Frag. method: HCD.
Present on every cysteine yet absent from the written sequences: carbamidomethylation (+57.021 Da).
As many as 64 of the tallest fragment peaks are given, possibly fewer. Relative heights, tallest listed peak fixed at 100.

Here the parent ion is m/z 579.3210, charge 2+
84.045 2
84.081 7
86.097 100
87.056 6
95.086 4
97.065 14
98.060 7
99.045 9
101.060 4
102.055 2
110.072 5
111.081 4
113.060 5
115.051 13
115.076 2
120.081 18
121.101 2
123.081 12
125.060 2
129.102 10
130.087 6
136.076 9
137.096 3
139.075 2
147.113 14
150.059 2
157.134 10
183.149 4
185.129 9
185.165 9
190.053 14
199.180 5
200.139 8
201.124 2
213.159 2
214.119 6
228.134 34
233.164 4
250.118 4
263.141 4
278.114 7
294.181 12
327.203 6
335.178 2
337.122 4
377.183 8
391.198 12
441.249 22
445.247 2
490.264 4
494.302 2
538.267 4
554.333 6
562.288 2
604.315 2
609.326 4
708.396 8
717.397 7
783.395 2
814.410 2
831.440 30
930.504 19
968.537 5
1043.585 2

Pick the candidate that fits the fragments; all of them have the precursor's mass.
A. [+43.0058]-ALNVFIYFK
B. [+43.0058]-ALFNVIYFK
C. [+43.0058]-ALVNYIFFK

Candidate C. b and y ion matches: 8 for A, 6 for B and 12 for C.

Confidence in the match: very high
Ions assigned: [(84.081, "Imm-K-NH3"), (86.097, "Imm-L/I"), (87.056, "a1"), (115.051, "b1"), (120.081, "Imm-F"), (129.102, "y1-H2O"), (130.087, "y1-NH3"), (136.076, "Imm-Y"), (147.113, "y1"), (185.165, "LV-CO internal"), (200.139, "a2"), (213.159, "LV internal"), (214.119, "VN internal"), (228.134, "b2"), (250.118, "NY-CO internal"), (278.114, "NY internal"), (294.181, "y2"), (327.203, "b3"), (377.183, "VNY internal"), (391.198, "NYI internal"), (441.249, "b4"), (490.264, "LVNY internal"), (538.267, "NYIF internal"), (554.333, "y4"), (604.315, "b5"), (717.397, "b6"), (814.410, "y6-NH3"), (831.440, "y6"), (930.504, "y7"), (1043.585, "y8")]